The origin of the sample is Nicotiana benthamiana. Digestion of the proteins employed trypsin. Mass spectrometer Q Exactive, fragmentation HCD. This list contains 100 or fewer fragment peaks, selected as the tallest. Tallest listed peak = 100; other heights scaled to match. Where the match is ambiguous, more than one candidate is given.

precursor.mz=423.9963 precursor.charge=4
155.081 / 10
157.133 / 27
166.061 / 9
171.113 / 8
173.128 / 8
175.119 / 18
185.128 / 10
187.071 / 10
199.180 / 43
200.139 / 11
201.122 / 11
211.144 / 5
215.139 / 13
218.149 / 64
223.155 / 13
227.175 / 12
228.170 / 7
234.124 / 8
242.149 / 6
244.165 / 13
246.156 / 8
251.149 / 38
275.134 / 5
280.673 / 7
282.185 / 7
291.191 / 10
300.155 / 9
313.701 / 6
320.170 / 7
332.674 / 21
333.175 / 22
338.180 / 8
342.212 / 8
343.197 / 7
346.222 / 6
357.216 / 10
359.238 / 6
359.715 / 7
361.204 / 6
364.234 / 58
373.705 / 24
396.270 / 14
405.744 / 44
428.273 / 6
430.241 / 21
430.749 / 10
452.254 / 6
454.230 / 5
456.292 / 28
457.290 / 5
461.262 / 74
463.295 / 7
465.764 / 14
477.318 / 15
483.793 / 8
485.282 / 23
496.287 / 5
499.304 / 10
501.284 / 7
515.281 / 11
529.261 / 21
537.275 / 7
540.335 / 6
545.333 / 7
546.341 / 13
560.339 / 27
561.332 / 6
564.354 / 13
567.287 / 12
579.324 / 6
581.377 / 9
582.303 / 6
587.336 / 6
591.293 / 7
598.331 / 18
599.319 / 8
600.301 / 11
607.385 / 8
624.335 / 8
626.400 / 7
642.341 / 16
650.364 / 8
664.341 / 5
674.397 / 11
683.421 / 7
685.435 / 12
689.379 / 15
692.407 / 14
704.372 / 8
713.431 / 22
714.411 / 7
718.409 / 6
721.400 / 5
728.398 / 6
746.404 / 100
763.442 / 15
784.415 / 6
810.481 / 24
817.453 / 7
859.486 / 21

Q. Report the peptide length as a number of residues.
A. 16 residues in total.

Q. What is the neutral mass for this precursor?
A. 1691.956 Da, found by subtracting 1.00728 from the m/z and multiplying the difference by 4.

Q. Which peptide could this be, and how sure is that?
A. LIHISQAALGEVKDAK
Est. probability: 99%

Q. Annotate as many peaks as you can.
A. 199.180: a2; 200.139: y2-H2O; 201.122: y2-NH3; 218.149: y2; 227.175: b2; 242.149: internal ALG; 280.673: y5++; 300.155: internal LGE; 320.170: internal HIS-H2O; 333.175: y3; 338.180: internal HIS; 343.197: internal VKD; 346.222: b3-H2O; 364.234: b3; 373.705: y7++; 465.764: y9++; 477.318: b4; 501.284: y10++; 546.341: b5-H2O; 560.339: y5; 564.354: b5; 674.397: b6-H2O; 689.379: y6; 692.407: b6; 728.398: y7-H2O; 746.404: y7; 763.442: b7; 817.453: b8-NH3; 859.486: y8

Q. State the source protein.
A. Histone deacetylase HDT1-like (LOC104212464, A0A1U7VDX6, Nicotiana sylvestris), residues 23 to 38 (other genes whose proteins hold it: 1).

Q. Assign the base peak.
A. The ion y7 gives the peak at m/z 746.404; it corresponds to the last 7 residues (GEVKDAK), charge 1+.

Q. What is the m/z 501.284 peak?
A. The peak at m/z 501.284 belongs to y10++, i.e. the last 10 residues (AALGEVKDAK), charge 2+.